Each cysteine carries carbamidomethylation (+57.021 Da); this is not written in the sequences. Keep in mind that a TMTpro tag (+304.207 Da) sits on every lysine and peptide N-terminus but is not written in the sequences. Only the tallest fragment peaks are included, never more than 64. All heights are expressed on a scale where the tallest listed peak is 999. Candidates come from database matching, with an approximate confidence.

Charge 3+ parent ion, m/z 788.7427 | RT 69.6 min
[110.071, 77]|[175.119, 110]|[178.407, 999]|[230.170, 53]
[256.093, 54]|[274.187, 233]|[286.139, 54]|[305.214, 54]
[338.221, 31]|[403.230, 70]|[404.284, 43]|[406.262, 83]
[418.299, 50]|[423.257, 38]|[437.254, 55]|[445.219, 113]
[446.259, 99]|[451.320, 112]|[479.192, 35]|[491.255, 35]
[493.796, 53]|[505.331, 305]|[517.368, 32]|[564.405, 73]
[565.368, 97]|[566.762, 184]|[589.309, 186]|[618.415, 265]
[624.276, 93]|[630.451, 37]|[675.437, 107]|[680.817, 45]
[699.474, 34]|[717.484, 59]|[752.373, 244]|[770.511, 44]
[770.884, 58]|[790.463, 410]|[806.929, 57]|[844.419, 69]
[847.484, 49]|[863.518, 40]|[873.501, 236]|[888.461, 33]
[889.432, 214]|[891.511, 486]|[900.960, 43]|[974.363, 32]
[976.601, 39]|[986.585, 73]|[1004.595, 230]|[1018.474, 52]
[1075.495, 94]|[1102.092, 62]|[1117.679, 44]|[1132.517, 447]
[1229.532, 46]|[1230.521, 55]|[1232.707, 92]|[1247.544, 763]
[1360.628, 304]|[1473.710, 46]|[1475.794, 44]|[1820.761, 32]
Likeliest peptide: TVLGDTLIDGGEHYWEVR
Assignment confidence: very high, 99%
Chemical formula: C100[13C]7H163N25[15N]2O33
Intensity explained: 72%
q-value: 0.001
Protein match: Fibronectin type III and SPRY domain-containing protein 1 (FSD1, Q9BTV5)
Location: 344-361
Protein's organism: Homo sapiens
Order not fixed by the main ion series: none
Peak identities: y1 = 175.119, y2 = 274.187, y3 = 403.230, y4 = 589.309, y5 = 752.373, y6 = 889.432, y6^2+ = 445.219, y7 = 1018.474, y8 = 1075.495, y9 = 1132.517, y9^2+ = 566.762, y10 = 1247.544, y10^2+ = 624.276, y11 = 1360.628, y11^2+ = 680.817, y12 = 1473.710, b1 = 406.262, b2 = 505.331, b3 = 618.415, b4 = 675.437, b5 = 790.463, b6 = 891.511, b7 = 1004.595, b8 = 1117.679, b9 = 1232.707, b12 = 1475.794, b13^2+ = 806.929, b14^2+ = 888.461, y10-18 = 1229.532, y10-17 = 1230.521, b6-18 = 873.501, b7-18 = 986.585, a6 = 863.518, a7 = 976.601, internal LGD = 286.139, internal YWE = 479.192, imm. H = 110.071, cleaved tag = 305.214

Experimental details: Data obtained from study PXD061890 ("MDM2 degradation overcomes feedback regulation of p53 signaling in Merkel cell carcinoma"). The sample was sourced from Homo sapiens. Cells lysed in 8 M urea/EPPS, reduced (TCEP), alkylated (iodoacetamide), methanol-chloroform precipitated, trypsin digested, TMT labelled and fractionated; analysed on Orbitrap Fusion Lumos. Digestion protease: trypsin. Acquisition: HCD on Orbitrap Fusion Lumos.